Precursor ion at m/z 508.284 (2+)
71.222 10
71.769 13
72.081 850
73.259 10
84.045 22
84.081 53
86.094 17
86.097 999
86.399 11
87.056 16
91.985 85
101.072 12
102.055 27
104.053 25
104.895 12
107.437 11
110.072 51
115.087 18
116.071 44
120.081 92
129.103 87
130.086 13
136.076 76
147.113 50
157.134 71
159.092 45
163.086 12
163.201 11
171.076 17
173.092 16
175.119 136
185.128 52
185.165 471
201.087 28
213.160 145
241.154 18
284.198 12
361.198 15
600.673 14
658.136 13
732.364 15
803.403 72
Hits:
  VLAEELWR (prob. 0.85)
Chemical formula: C47H74N12O13
Bonds covered: 4 of 7
Precursor neutral mass: 1014.553 Da
Residues the ladder does not order: V1-L2, E4-L6
Peak annotations: Imm-V = 72.08, Imm-E-H2O = 84.05, Imm-L/I = 86.10, Imm-E = 102.06, int(LA-CO) = 157.13, Imm-W = 159.09, int(AE-CO) = 173.09, y(1)+ = 175.12, int(LA) = 185.13, a(2)+ = 185.17, int(AE) = 201.09, b(2)+ = 213.16, b(3)+ = 284.20, y(2)+ = 361.20, y(5)+ = 732.36, y(6)+ = 803.40

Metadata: Sample species: Vibrio anguillarum. The sample was digested using trypsin. Recorded with HCD fragmentation (instrument: Q Exactive).